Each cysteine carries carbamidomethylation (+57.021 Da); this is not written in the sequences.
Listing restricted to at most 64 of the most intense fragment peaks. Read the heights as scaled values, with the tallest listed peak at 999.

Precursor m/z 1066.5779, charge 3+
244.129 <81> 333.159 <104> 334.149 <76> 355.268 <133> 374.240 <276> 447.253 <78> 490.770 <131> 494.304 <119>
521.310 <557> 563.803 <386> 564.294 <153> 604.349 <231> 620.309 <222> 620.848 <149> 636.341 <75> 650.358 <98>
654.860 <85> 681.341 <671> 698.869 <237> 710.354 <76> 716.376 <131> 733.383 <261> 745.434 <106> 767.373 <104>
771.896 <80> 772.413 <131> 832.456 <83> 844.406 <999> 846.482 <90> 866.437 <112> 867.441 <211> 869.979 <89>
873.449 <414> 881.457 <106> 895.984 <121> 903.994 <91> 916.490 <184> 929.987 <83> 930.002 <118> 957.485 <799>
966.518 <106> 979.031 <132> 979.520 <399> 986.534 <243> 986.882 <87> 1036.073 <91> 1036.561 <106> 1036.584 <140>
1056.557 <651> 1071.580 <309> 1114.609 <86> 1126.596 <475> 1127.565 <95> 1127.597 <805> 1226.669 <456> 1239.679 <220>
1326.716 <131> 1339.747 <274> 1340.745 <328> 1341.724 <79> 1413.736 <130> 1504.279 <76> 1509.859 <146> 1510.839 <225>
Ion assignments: nothing assigned
What it could be: no peptide assigned

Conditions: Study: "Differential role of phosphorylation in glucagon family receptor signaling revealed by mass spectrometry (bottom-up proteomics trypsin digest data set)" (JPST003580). The sample material stems from Homo sapiens. Digestion of the proteins employed trypsin.